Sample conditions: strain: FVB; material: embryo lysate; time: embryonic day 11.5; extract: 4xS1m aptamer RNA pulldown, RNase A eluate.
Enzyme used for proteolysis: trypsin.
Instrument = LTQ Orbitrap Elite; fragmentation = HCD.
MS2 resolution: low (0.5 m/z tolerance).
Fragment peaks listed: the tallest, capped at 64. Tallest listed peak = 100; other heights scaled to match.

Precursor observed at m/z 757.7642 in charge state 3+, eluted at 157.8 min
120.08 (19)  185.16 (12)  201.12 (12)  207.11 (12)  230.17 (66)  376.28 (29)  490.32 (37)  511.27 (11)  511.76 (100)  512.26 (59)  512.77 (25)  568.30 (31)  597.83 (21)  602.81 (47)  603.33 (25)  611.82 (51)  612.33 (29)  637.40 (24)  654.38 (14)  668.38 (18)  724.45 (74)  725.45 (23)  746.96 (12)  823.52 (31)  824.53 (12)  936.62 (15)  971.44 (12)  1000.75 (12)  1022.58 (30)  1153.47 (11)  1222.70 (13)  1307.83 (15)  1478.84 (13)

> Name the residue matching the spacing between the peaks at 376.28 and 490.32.
A residue mass of 114.04, that of asparagine (N), matches the observed gap of 114.04.

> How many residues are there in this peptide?
Its length is 16 residues.

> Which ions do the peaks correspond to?
376.28: y1 +K[TMT6plex]
490.32: y2 +N
637.40: y3 +F
724.45: y4 +S
823.52: y5 +V
936.62: y6 +L
1022.58: b7
511.76: b7++
568.30: b8++ +I
1222.70: b9 +S
611.82: b9++
668.38: b10++ +L
602.81: b9-H2O++
120.08: imm. F
725.45: y4 M+1
824.53: y5 M+1

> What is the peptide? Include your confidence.
1. [TMT6plex]-SRDGYVDISLLVSFNK[TMT6plex] - secure, 99%